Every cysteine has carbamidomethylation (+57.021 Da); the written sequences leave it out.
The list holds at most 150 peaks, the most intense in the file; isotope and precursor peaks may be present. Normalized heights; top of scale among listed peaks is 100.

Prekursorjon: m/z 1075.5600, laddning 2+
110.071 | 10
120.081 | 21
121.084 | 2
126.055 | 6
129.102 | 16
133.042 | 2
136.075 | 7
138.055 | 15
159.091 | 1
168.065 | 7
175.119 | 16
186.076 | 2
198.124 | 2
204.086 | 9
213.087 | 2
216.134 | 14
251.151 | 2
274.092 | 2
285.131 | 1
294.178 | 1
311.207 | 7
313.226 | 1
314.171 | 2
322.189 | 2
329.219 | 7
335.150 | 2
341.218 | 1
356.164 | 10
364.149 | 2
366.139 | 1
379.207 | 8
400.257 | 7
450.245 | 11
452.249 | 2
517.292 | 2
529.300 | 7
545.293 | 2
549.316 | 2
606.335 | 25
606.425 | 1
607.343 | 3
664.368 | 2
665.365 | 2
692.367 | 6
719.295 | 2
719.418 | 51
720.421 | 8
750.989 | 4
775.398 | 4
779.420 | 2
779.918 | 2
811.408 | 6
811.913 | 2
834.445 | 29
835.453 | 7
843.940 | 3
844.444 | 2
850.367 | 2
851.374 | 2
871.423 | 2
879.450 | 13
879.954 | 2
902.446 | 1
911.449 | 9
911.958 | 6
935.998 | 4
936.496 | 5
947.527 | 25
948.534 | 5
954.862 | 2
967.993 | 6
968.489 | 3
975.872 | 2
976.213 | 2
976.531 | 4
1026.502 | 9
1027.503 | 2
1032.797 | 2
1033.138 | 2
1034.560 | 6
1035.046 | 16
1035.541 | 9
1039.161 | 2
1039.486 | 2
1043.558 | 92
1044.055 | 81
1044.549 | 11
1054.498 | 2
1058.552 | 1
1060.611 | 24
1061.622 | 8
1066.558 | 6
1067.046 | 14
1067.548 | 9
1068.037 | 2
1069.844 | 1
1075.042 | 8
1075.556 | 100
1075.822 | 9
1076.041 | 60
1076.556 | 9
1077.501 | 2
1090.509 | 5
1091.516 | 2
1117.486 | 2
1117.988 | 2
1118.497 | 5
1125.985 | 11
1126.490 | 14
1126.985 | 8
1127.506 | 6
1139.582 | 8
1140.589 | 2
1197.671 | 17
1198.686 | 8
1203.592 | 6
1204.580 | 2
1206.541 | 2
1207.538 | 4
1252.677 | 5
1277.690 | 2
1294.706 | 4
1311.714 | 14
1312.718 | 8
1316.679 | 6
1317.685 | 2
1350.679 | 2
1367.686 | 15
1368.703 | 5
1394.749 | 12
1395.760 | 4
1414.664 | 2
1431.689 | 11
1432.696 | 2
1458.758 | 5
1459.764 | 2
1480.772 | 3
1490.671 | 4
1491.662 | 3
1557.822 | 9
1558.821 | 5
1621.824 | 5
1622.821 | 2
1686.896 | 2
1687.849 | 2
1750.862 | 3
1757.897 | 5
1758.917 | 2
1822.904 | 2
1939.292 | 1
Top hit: SKIAEYM(ox)NHLIDIGVAGFR
Match confidence: 99%
Modified residues: oxidation on M7
Monoisotopic mass: 2149.0990 Da
Error: +3.0 ppm
Bonds covered: 17 of 18
Measured neutral mass: 2149.105 Da
Order taken from the database: S1-K2
Fragment ions: 175.12 y1; 322.19 y2; 379.21 y3; 450.25 y4; 549.32 y5; 606.34 y6; 719.42 y7; 834.45 y8; 947.53 y9; 1060.61 y10; 1197.67 y11; 1311.71 y12; 1458.76 y13; 1621.82 y14; 811.41 y14++; 1750.86 y15; 911.45 y16++; 967.99 y17++; 216.13 b2; 329.22 b3; 400.26 b4; 529.30 b5; 692.37 b6; 1090.51 b9; 1203.59 b10; 1316.68 b11; 1431.69 b12; 1294.71 y12-NH3; 1394.75 y13-CH4SO; 1557.82 y14-CH4SO; 1757.90 y16-CH4SO; 879.45 y16-CH4SO++; 902.45 y16-H2O++; 936.00 y17-CH4SO++; 198.12 b2-H2O; 311.21 b3-H2O; 775.40 b7-CH4SO; 1026.50 b9-CH4SO; 1139.58 b10-CH4SO; 1367.69 b12-CH4SO; 1414.66 b12-NH3; 1480.77 b13-CH4SO; 664.37 a6; 1043.56 prec-CH4SO++; 1066.56 prec-H2O++; 1067.05 prec-NH3++; 1075.56 prec++; 251.15 internal HL; 314.17 internal IAE; 341.22 internal IGVA; 364.15 internal AEY; 110.07 imm(H); 120.08 imm(F); 136.08 imm(Y); 121.08 imm(F) M+1; 607.34 y6 M+1; 665.37 a6 M+1; 720.42 y7 M+1; 811.91 y14++ M+1; 835.45 y8 M+1; 879.95 y16-CH4SO++ M+1; 911.96 y16++ M+1; 936.50 y17-CH4SO++ M+1; 948.53 y9 M+1; 968.49 y17++ M+1; 1027.50 b9-CH4SO M+1; 1044.06 prec-CH4SO++ M+1; 1044.55 prec-CH4SO++ M+2; 1061.62 y10 M+1; 1067.55 prec-NH3++ M+1; 1091.52 b9 M+1; 1140.59 b10-CH4SO M+1; 1312.72 y12 M+1; 1317.69 b11 M+1; 1395.76 y13-CH4SO M+1; 1432.70 b12 M+1; 1459.76 y13 M+1; 1558.82 y14-CH4SO M+1; 1622.82 y14 M+1

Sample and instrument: Sample: Homo sapiens. Recorded for this sample: material: urine; clinical group: healthy; extract: protein fraction (ultrafiltration retentate, digested); fraction: fraction 7-9; method: LC-MS/MS, Q Exactive. Peptides were fragmented with HCD.